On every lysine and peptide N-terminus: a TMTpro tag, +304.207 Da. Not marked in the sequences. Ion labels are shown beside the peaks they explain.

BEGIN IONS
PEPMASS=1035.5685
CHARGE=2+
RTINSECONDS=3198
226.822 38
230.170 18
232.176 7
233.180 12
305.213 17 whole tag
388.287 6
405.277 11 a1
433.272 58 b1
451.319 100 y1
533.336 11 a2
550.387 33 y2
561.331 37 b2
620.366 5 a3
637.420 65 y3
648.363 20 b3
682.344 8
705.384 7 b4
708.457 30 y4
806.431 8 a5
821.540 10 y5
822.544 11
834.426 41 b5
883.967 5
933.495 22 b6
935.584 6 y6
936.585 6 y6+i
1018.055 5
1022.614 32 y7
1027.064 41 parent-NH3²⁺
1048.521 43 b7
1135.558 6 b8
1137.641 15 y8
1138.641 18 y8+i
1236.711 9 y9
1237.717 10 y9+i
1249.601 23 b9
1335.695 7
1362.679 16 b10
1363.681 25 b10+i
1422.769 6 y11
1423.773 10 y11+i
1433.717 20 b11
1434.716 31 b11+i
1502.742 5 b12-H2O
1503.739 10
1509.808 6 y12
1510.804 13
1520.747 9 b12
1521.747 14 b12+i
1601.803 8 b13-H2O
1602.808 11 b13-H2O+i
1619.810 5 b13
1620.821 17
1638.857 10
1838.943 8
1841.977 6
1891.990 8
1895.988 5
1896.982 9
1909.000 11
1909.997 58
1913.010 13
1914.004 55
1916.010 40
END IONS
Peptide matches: {"QQSGEVDSNLASVK": "firm, 99%"}
Monoisotopic mass: 2069.1250 Da | Mass error: -1.2 ppm | Protein match: Outer membrane protein beta-barrel domain-containing protein (Bd0293, Q6MR08) | Location: 41-54 | Protein's organism: Bdellovibrio bacteriovorus

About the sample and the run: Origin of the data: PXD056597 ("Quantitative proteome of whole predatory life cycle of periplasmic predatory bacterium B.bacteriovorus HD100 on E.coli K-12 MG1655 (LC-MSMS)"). Sample organism: Bdellovibrio bacteriovorus HD100. Sample conditions: strain: HD100 and K-12 MG1655; material: cell pellet; genotype: wild type; medium: Ca/HEPES buffer. Protease for the digest: trypsin. Spectrometer: Orbitrap Fusion Lumos.